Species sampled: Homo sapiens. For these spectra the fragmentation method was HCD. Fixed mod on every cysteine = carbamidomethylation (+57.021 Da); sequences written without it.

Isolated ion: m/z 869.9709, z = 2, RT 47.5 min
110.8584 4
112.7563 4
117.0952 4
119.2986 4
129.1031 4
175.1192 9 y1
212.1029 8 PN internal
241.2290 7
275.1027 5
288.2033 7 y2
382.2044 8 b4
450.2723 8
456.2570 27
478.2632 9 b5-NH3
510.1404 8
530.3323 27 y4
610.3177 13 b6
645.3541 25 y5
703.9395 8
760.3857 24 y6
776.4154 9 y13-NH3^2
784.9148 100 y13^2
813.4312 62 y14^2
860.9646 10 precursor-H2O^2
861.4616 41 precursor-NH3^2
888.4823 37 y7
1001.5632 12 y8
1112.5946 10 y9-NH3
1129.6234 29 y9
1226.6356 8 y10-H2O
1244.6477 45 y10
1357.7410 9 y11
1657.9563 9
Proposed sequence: IGPNLDQLKDDEILR
Estimated confidence: near certain
Mods: none
Theoretical neutral mass: 1737.9261 Da
Mass error: +0.7 ppm
Cleavages seen: 12 of 14
Protein match: DNA excision repair protein ERCC-6-like (ERCC6L, Q2NKX8)
Measured neutral mass: 1737.927 Da
Residues whose order the peaks leave open: P3-N4, E12-I13